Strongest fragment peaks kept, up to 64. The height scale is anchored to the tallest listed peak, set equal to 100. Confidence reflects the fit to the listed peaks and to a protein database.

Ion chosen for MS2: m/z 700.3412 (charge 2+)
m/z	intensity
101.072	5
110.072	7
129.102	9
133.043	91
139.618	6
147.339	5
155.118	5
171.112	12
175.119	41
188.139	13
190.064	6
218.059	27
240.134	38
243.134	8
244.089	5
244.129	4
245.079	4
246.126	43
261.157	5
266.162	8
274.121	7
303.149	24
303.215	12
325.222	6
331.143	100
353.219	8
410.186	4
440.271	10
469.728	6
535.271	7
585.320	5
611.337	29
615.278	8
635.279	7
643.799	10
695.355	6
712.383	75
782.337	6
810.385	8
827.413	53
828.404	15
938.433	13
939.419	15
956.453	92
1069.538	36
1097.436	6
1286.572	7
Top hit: LGC[+57.0215]IEDTGNHKR, 99%
Mods: carbamidomethylation on C3
Molecular formula: C56H94N20O20S
Theoretical neutral mass: 1398.6674 Da
Share of listed intensity explained: 82%
Order taken from the database: G8-N9
Labelled peaks:
331.143: b3
956.453: y8
133.043: C(cam) immonium
712.383: y6
827.413: y7
246.126: internal C[+57.0215]I-CO
175.119: y1
1069.538: y9
611.337: y5
218.059: internal GC[+57.0215]
303.149: a3
939.419: y8-NH3
938.433: y8-H2O
303.215: y2
171.112: b2
643.799: y11²⁺
440.271: y3
243.134: internal IE
810.385: y7-NH3
266.162: internal HK
274.121: internal C[+57.0215]I
635.279: y11-NH3²⁺
110.072: H immonium
535.271: y9²⁺
695.355: y6-NH3
469.728: y8-H2O²⁺
190.064: internal GC[+57.0215]-CO

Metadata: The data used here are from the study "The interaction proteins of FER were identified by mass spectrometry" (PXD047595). Organism: Arabidopsis thaliana. The enzyme used for digestion was trypsin. Acquisition details: instrument Q Exactive Plus, fragmentation HCD.